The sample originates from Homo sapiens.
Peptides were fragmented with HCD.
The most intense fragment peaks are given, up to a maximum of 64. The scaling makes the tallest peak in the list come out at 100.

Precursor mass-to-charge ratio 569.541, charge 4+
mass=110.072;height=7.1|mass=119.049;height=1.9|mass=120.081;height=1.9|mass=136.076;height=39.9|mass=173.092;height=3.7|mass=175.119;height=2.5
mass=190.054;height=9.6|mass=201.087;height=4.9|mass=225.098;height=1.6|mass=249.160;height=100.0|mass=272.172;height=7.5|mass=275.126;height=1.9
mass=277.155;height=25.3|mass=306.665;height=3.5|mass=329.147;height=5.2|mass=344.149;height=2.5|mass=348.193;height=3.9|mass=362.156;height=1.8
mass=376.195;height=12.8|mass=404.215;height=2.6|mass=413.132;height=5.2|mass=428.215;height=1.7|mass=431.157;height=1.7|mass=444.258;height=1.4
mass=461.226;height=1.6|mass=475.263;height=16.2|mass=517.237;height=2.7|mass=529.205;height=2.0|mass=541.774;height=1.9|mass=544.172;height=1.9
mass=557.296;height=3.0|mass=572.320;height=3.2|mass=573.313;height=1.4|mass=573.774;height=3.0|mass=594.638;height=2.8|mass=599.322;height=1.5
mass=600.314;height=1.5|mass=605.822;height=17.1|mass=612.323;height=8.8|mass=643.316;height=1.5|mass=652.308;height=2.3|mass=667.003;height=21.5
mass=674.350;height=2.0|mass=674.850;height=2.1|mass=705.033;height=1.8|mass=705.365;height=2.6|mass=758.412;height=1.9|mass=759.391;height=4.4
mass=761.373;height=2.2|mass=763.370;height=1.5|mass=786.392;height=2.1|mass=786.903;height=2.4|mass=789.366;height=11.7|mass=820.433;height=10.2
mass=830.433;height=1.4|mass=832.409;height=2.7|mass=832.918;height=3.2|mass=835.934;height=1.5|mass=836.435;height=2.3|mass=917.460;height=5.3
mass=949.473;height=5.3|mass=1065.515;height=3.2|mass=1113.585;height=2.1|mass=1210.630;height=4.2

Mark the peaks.
175.12 is y1, 376.20 is y3, 475.26 is y4, 612.32 is y5, 306.67 is y5++, 759.39 is y6, 830.43 is y7, 917.46 is y8, 1113.59 is y10, 557.30 is y10++, 1210.63 is y11, 605.82 is y11++, 404.22 is y11+++, 674.35 is y12++, 786.39 is y14++, 835.93 is y15++, 600.31 is y16+++, 667.00 is y18+++, 277.16 is b2, 348.19 is b3, 1065.52 is b9, 249.16 is a2, 173.09 is int. AE-CO, 201.09 is int. AE, 225.10 is int. SH, 275.13 is int. HH, 329.15 is int. AEQ, 344.15 is int. SHH-H2O, 362.16 is int. SHH, 428.22 is int. AEQV, 461.23 is int. VSHH, 599.32 is int. PPVSAF, 110.07 is H immonium, 120.08 is F immonium, 136.08 is Y immonium, 674.85 is y12++ isotope, 836.44 is y15++ isotope

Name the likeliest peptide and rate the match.
YIAEQVSHHPPVSAFHVSNR
Assignment confidence: firm

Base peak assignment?
m/z: 249.160 | Ion: a2 | Description: the first 2 residues (YI), charge 1+, minus CO